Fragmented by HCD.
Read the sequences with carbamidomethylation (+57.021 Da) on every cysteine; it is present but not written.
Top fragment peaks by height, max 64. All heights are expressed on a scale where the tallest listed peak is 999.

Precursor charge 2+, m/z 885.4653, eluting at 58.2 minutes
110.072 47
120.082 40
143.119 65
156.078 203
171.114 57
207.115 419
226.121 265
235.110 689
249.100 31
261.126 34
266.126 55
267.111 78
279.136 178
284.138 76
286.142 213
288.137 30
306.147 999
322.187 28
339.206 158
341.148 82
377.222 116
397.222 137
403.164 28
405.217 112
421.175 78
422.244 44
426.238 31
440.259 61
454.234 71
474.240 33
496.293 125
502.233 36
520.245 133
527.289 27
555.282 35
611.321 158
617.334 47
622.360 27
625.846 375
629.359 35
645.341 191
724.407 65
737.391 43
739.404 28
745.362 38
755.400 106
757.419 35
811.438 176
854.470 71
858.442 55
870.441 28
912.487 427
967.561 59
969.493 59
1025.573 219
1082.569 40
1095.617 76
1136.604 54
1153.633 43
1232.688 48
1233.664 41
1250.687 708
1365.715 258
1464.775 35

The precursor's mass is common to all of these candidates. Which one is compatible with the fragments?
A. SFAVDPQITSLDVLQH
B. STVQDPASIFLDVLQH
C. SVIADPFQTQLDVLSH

Answer: A (SFAVDPQITSLDVLQH). The number of matched b and y ions is 20 for A, 6 for B and 4 for C.

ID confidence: very high
Peaks accounted for: imm H 110.072, imm F 120.082, internal AV-CO 143.119, y1 156.078, internal AV 171.114, a2 207.115, internal PQ 226.121, b2 235.110, y2-H2O 266.126, y2-NH3 267.111, y2 284.138, internal AVD 286.142, b3-H2O 288.137, b3 306.147, internal PQI 339.206, internal DPQ 341.148, a4 377.222, y3 397.222, b4 405.217, internal DPQI 454.234, y4 496.293, b5-H2O 502.233, b5 520.245, internal PQITS 527.289, y5 611.321, y11-NH3^2 617.334, y11^2 625.846, y6 724.407, b7 745.362, y7 811.438, b8 858.442, y8 912.487, y9 1025.573, y10-NH3 1136.604, y10 1153.633, y11-NH3 1233.664, y11 1250.687, y12 1365.715, y13 1464.775